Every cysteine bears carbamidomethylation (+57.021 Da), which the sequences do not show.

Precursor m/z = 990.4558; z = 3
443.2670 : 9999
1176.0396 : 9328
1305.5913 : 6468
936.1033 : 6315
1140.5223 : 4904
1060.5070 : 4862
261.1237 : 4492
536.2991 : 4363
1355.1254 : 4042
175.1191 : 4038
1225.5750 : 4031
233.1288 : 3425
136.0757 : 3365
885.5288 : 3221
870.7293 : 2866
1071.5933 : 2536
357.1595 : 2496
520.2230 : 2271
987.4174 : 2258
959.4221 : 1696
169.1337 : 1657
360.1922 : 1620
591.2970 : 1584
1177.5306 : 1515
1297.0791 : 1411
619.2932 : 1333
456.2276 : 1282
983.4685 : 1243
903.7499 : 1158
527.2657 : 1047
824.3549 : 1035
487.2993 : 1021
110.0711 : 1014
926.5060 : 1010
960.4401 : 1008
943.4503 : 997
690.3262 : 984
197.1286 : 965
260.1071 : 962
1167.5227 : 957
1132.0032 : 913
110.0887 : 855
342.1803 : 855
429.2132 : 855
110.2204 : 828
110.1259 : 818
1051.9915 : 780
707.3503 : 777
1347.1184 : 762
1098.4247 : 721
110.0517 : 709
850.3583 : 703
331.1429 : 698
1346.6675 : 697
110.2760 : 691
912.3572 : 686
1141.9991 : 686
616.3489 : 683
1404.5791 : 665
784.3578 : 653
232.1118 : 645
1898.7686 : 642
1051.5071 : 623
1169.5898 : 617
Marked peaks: 175.1191 y1; 487.2993 y4; 616.3489 y5; 885.5288 y7; 443.2670 y7++; 1071.5933 y9; 536.2991 y9++; 943.4503 y15++; 1060.5070 y17++; 1140.5223 y18++; 1176.0396 y19++; 1225.5750 y20++; 1305.5913 y21++; 870.7293 y21+++; 1355.1254 y22++; 903.7499 y22+++; 936.1033 y23+++; 261.1237 b2; 360.1922 b3; 520.2230 b4; 619.2932 b5; 690.3262 b6; 850.3583 b7; 987.4174 b8; 1898.7686 b15; 1169.5898 y10-NH3; 983.4685 y16-NH3++; 1051.5071 y17-H2O++; 1051.9915 y17-NH3++; 1132.0032 y18-NH3++; 1167.5227 y19-NH3++; 342.1803 b3-H2O; 233.1288 a2; 591.2970 a5; 959.4221 a8; 169.1337 internal-PV-CO; 197.1286 internal-PV; 232.1118 internal-VC-CO; 260.1071 internal-VC; 331.1429 internal-CVA; 357.1595 internal-PVC; 456.2276 internal-PVCV; 527.2657 internal-PVCVA; 110.0711 imm H; 136.0757 imm Y
Assignment: YPVCVACHPCFQTYDADLREQALR - 0.99
Error: +1.3 ppm
Matched intensity: 87%
Backbone bonds with an ion: 14 of 23
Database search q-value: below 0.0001
Protein: Laminin subunit beta-3 (LAMB3, Q13751)
Protein's organism: Homo sapiens
Observed mass: 2968.346 Da
Stretches of unproven order: C10-D15, A16-D17, L18-R19, Q21-L23

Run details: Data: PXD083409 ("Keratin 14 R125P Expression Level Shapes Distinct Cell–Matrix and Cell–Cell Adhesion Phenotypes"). Sample organism: Homo sapiens. Conditions of this sample: material: integrin adhesion complexes from keratinocytes; time: 72 h culture; extract: DTBP-crosslinked integrin adhesion complex isolation, in-gel trypsin digestion. enzyme=trypsin. Spectra from Q Exactive HF.